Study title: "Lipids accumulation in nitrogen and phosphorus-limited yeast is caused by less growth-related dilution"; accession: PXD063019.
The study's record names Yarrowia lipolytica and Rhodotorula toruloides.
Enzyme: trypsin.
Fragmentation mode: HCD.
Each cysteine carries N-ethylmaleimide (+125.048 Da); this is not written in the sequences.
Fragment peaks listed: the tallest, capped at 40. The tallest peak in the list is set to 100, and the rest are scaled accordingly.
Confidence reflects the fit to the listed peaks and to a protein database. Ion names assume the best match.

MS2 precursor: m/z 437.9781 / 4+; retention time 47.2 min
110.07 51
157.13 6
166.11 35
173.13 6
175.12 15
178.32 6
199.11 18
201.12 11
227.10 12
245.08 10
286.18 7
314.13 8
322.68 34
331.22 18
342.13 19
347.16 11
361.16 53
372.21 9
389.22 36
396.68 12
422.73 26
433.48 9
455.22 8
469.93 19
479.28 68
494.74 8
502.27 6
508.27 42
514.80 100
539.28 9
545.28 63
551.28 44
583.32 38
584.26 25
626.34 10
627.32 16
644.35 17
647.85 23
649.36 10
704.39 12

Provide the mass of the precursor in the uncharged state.
It is 1747.883 Da, since (m/z − 1.00728) × 4 gives that value.

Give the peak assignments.
110.07 is immonium H | 166.11 is y2++ | 173.13 is TV-CO internal | 175.12 is y1 | 199.11 is a2 | 201.12 is TV internal | 227.10 is b2 | 245.08 is ED internal | 286.18 is ALT internal | 314.13 is a3 | 322.68 is y5++ | 331.22 is y2 | 342.13 is b3 | 361.16 is b6++ | 372.21 is y6++ | 389.22 is y10+++ | 396.68 is b7++ | 422.73 is y7++ | 433.48 is prec-H2O++++ | 455.22 is b4 | 469.93 is y12+++ | 479.28 is y8++ | 494.74 is b9-H2O++ | 508.27 is y13+++ | 514.80 is y9++ | 551.28 is y14+++ | 583.32 is y10++ | 584.26 is b5 | 626.34 is y5-H2O | 627.32 is y5-NH3 | 644.35 is y5 | 647.85 is y11++ | 704.39 is y12++

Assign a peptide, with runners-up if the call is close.
PEDLEHALTVPTDRR (prob. 99%)

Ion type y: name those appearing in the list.
y1, y2, y5, y6, y7, y8, y9, y10, y11, y12, y13 and y14.

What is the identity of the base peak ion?
The ion y9++ accounts for m/z 514.80: the last 9 residues (ALTVPTDRR), charge 2+.

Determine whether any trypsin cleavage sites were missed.
Number missed: 1, directly after R14.

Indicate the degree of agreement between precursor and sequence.
A theoretical m/z of 437.9786 puts the error at -1.2 ppm.